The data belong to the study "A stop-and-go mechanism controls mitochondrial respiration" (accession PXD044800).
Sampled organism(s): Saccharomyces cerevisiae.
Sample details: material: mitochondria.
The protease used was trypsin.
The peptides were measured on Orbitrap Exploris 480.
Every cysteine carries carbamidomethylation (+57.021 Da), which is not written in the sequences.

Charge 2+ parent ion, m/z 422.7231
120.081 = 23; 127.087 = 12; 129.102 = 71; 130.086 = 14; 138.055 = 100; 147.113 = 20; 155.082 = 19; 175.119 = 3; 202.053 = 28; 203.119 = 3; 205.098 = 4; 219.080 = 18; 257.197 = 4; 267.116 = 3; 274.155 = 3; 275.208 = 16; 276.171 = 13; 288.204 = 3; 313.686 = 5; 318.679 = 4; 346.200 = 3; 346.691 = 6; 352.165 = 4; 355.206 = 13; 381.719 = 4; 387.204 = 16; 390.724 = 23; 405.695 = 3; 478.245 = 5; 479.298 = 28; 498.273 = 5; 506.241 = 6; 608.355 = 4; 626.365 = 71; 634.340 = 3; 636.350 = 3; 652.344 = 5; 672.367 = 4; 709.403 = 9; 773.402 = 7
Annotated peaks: 147.11: y(1)+ +K, 275.21: y(2)+ +K, 479.30: y(4)+ +GF, 626.37: y(5)+ +F, 313.69: y(5)++, 773.40: y(6)+ +M[Oxidation], 387.20: y(6)++, 219.08: b(2)+ +AM[Oxidation], 129.10: y(1)-H2O+, 130.09: y(1)-NH3+, 257.20: y(2)-H2O+, 709.40: y(6)-CH4SO+, 355.21: y(6)-CH4SO++, 155.08: b(2)-CH4SO+, 506.24: b(5)-CH4SO+, 390.72: precursor-CH4SO++, 352.17: internal FGF, 120.08: imm. F
Possible identities: {"AM[Oxidation]FGFKK": 0.98}
Modified residues: oxidation on M2
Molecular formula: C40H61N9O9S
Monoisotopic mass: 843.4313 Da
Error: +0.4 ppm
Bond coverage: 5 of 6
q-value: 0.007
Measured neutral mass: 843.432 Da
Residues the ladder does not order: G4-F5